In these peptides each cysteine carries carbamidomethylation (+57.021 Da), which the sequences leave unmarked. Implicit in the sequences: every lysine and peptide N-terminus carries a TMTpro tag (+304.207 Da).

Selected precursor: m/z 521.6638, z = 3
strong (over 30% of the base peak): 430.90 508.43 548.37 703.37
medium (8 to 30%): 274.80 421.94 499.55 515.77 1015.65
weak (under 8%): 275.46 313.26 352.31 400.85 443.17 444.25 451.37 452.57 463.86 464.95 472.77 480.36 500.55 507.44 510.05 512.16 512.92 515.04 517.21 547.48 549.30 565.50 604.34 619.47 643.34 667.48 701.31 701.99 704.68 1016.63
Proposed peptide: SVIVPSGAPK, 99%
Theoretical neutral mass: 1561.9689 Da | Intensity explained: 85% | Cleavages seen: 4 of 9 | Protein's organism: Homo sapiens | Precursor neutral mass: 1561.970 Da
Assigned peaks: 274.80: y2²⁺, 421.94: y6-H2O²⁺, 430.90: y6²⁺, 451.37: y1, 452.57: y1+i, 463.86: b7-H2O²⁺, 472.77: b7²⁺, 499.55: b8-H2O²⁺, 508.43: b8²⁺, 515.77: precursor-H2O³⁺, 548.37: y2, 549.30: y2+i, 703.37: b4, 1015.65: b8, 1016.63: b8+i

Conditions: Sample source (organism): Homo sapiens. Recorded for this sample: material: cultured cells; health: pancreatic ductal adenocarcinoma (KRAS mutant); extract: total peptides (global proteome); multiplexed conditions: SCH772984 1 uM vs vehicle (DMSO), 1 h and 24 h; fraction: 16. Enzyme used for proteolysis: trypsin. Instrument: Orbitrap Fusion Lumos (fragmentation by CID). Fragments were measured at unit resolution, so match them within 0.5 m/z.